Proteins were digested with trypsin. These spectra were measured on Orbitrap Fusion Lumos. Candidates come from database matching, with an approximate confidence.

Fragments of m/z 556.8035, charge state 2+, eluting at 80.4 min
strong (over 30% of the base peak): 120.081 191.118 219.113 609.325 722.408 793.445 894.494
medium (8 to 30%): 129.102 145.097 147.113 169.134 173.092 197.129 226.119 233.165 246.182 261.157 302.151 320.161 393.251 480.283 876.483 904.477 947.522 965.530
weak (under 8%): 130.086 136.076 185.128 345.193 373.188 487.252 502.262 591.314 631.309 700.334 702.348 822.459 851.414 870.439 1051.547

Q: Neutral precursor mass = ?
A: First m/z − 1.00728, then × 2: 1111.592 Da.

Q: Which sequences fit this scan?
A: FATALESFVK
Estimated confidence: firm, 99%
Other possibilities: n/a

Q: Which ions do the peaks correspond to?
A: immonium F = 120.081, y1-H2O = 129.102, y1-NH3 = 130.086, int AT-CO = 145.097, y1 = 147.113, int AT = 173.092, int AL = 185.128, a2 = 191.118, b2 = 219.113, y2 = 246.182, b3-H2O = 302.151, b3 = 320.161, b4-H2O = 373.188, y3 = 393.251, y4 = 480.283, y5-H2O = 591.314, y5 = 609.325, b7-H2O = 702.348, y6 = 722.408, y7 = 793.445, y8-H2O = 876.483, y8 = 894.494, y9-H2O = 947.522, y9 = 965.530

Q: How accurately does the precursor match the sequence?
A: The error is +1.0 ppm relative to the theoretical m/z of 556.8030.